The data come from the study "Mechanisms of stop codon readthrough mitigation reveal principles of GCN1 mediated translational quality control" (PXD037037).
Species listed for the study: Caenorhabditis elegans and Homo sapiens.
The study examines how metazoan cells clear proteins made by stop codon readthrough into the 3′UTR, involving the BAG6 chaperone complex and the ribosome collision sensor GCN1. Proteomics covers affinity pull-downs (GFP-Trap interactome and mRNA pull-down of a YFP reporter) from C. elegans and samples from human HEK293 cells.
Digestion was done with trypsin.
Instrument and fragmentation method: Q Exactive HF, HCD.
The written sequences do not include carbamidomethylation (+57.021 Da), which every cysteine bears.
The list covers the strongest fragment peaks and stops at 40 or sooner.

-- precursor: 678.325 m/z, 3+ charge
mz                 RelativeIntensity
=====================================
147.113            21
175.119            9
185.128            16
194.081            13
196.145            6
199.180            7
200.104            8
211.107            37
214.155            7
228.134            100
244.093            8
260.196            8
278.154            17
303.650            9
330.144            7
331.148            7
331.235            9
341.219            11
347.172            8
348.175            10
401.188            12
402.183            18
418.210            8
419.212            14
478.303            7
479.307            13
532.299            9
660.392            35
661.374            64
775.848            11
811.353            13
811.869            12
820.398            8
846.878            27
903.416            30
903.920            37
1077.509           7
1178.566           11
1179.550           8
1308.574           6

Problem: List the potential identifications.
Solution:
* VQIAANEETQEREEQMK [almost certain, 99%]

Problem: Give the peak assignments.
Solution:
* 147.113 = y1
* 185.128 = internal IA
* 211.107 = b2-17
* 228.134 = b2
* 244.093 = internal NE
* 278.154 = y2
* 341.219 = b3
* 402.183 = y6-17^2+
* 775.848 = y12^2+
* 811.353 = y13^2+
* 820.398 = y6
* 846.878 = y14^2+
* 903.416 = y15^2+
* 903.920 = y15^2+ M+1
* 1077.509 = y8